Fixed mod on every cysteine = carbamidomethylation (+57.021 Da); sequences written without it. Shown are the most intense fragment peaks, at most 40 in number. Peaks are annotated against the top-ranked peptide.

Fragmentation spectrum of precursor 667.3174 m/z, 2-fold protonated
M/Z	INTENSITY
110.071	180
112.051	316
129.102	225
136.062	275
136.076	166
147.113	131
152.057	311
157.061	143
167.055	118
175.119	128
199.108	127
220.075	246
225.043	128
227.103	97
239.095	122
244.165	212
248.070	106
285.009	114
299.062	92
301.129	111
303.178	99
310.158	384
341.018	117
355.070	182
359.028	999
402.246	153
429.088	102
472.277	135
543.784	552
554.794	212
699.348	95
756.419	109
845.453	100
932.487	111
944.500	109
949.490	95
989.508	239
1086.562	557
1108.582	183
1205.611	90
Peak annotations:
ion	m/z
y1 +K	147.113
y6	845.453
y7 +S	932.487
y8 +G	989.508
y9 +P	1086.562
y9++	543.784
b2 +CS	248.070
y1-H2O	129.102
a2	220.075
Suggested sequence: CSPGSSSK[Biotin]GLK
P(correct): 85%
Competing matches: none found
Elemental formula: C54H92N16O19S2
Calculated monoisotopic mass: 1332.6166 Da
Precursor error: +2.7 ppm
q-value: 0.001
Protein's organism: Mus musculus
Stretches of unproven order: C1-S2, S6-L10

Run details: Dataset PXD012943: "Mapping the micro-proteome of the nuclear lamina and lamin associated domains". The sample was obtained from Mus musculus. Digestion was done with trypsin. Spectra from LTQ Orbitrap, fragmentation method HCD.